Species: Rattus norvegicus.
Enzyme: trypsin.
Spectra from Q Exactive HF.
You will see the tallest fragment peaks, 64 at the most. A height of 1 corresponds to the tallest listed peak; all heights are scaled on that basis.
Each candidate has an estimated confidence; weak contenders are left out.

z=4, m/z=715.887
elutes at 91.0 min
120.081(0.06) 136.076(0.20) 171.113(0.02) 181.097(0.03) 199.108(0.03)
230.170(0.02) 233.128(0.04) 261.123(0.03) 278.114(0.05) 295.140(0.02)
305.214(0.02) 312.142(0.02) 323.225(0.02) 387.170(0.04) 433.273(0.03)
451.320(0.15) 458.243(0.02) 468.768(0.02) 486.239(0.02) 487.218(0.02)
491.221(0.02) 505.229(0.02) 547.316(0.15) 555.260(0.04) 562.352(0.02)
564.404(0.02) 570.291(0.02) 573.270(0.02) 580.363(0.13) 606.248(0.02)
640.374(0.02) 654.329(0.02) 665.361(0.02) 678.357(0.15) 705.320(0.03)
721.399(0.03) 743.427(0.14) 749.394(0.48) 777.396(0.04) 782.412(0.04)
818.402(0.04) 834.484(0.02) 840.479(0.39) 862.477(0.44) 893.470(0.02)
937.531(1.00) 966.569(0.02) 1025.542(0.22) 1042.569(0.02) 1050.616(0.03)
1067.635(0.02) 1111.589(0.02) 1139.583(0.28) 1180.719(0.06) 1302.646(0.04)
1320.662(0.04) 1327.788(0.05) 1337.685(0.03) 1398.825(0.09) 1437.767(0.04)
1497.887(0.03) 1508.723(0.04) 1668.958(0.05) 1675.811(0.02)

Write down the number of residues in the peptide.
20 residues long.

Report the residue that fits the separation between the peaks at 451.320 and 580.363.
The residue matching the gap of 129.043 is glutamate (E), residue mass 129.043.

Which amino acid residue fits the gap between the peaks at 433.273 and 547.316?
The peaks are 114.043 apart, matching asparagine (N) with residue mass 114.043.

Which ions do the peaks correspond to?
451.320 y1, 580.363 y2, 743.427 y3, 840.479 y4, 937.531 y5, 1050.616 y6, 433.273 b1, 547.316 b2, 678.357 b3, 749.394 b4, 862.477 b5, 1025.542 b6, 1139.583 b7, 1337.685 b9, 562.352 y2-H2O, 1320.662 b9-NH3, 1508.723 b11-NH3, 721.399 a4, 834.484 a5, 1111.589 a7, 171.113 PT-CO internal, 181.097 PT-H2O internal, 199.108 PT internal, 233.128 PY-CO internal, 261.123 PY internal, 278.114 YN internal, 387.170 PTMG internal, 486.239 PTMGV internal, 487.218 PPYE internal, 573.270 PTMGVS internal, 136.076 imm Y, 305.214 cleaved tag

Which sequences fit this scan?
(tmtpro)-QNMAIYNPTMGVSVLPPYEK(tmtpro) - 0.99

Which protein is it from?
Nectin-1 (Nectin1, A6J3U6), residues 76 to 95.

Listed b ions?
b1, b2, b3, b4, b5, b6, b7 and b9.